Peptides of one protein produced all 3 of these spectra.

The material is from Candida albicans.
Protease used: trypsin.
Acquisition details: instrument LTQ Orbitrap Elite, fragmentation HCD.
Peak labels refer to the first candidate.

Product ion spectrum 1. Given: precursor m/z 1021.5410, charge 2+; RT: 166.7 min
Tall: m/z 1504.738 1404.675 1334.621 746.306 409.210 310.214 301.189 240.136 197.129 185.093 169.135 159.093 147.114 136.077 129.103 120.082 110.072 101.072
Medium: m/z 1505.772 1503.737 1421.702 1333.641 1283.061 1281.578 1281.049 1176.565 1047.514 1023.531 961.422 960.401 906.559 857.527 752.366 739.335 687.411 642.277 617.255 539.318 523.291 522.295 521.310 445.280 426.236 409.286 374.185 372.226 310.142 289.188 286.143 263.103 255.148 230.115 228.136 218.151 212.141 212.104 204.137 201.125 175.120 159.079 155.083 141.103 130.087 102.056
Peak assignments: 147.114 is y1, 129.103 is y1-H2O, 409.210 is b4-NH3, 310.214 is internal PVI, 1404.675 is y15, 101.072 is a1, 1047.514 is y11, 522.295 is b5-NH3, 289.188 is y3, 201.125 is y2-NH3, 130.087 is y1-NH3, 212.104 is b2-H2O, 1333.641 is y14, 1503.737 is y16, 230.115 is b2, 310.142 is b3-NH3, 521.310 is b5-H2O, 445.280 is y5, 687.411 is y7, 218.151 is y2, 426.236 is b4, 752.366 is y16++, 539.318 is b5, 102.056 is imm. E, 286.143 is internal EGV, 228.136 is internal GVA
Shortlist:
- QTPVIVASAQGGMDIEGVAAK: high, 99%

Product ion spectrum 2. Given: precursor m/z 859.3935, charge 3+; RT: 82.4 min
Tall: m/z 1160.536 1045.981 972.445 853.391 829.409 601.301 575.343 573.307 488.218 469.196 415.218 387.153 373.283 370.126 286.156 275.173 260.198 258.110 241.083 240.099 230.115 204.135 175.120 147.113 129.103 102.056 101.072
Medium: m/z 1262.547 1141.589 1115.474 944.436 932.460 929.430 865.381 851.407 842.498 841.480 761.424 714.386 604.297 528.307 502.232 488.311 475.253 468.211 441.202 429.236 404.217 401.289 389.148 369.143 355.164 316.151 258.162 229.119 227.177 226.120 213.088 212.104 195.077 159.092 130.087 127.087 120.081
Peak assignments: 829.409 is y8, 129.103 is y1-H2O, 370.126 is b3-NH3, 275.173 is y3, 241.083 is b2-NH3, 853.391 is parent-H2O+++, 204.135 is y2, 147.113 is y1, 1045.981 is y18++, 102.056 is imm. E, 258.110 is b2, 387.153 is b3, 240.099 is b2-H2O, 230.115 is a2, 469.196 is b4-NH3, 972.445 is y17++, 101.072 is a1, 475.253 is y5, 865.381 is b14-H2O++, 369.143 is b3-H2O, 213.088 is internal DP, 404.217 is y4, 468.211 is b4-H2O, 159.092 is imm. W, 226.120 is internal PQ, 120.081 is imm. F, 130.087 is y1-NH3, 944.436 is y9, 355.164 is internal PQE, 229.119 is internal EV, 604.297 is y6
Shortlist:
- QEEVFSWRDPTQEDPQEAEAGK: high, 99%

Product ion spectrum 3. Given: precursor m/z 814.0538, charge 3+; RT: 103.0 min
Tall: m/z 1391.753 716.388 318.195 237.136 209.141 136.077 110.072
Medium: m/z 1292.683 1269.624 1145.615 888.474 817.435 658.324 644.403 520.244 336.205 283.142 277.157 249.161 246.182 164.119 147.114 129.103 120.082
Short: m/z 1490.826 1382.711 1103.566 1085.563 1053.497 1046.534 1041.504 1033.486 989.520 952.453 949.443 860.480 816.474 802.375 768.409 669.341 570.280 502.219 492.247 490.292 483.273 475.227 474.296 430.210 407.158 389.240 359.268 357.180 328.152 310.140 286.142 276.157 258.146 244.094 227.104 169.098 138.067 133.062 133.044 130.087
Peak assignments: 237.136 is y4-NH3++, 716.388 is y6, 136.077 is imm. Y, 120.082 is imm. F, 249.161 is a2, 147.114 is y1, 817.435 is y7, 283.142 is internal PAN, 129.103 is y1-H2O, 888.474 is y8, 658.324 is internal PANFLD, 520.244 is b5, 277.157 is b2, 130.087 is y1-NH3, 133.044 is imm. C(cam), 490.292 is y4, 276.157 is y2, 802.375 is b8, 430.210 is internal PANF, 949.443 is b9, 1103.566 is y11, 328.152 is internal TPE, 492.247 is a5, 244.094 is internal GGE, 407.158 is internal YGGE, 389.240 is y3, 1046.534 is y10, 310.140 is internal TPE-H2O, 258.146 is y2-H2O, 1085.563 is y11-H2O, 570.280 is internal PETIE, 952.453 is y18-NH3++, 989.520 is y9
Shortlist:
- LYGGEPANFLDC(+57.02)GGTATPETIEK: high, 99%
Another precursor seems to contribute: HVVFGEVTDGLDIVK, charge 2, m/z 814.44; its peaks: 246.182 is y2, 336.205 is b3, 359.268 is y3, 474.296 is y4, 483.273 is b4, 644.403 is y6, 669.341 is b6, 768.409 is b7, 860.480 is y8, 1041.504 is b10, 1145.615 is y11, 1269.624 is b12, 1292.683 is y12, 1382.711 is b13, 1391.753 is y13, 1490.826 is y14

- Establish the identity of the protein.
  Succinate--CoA ligase [ADP-forming] subunit beta, mitochondrial (LSC2, A0A1D8PTB5).

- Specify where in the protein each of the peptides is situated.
  QTPVIVASAQGGMDIEGVAAK (145-165), QEEVFSWRDPTQEDPQEAEAGK (252-273), LYGGEPANFLDCGGTATPETIEK (304-326).

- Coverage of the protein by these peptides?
  66 of 415 residues covered (16%).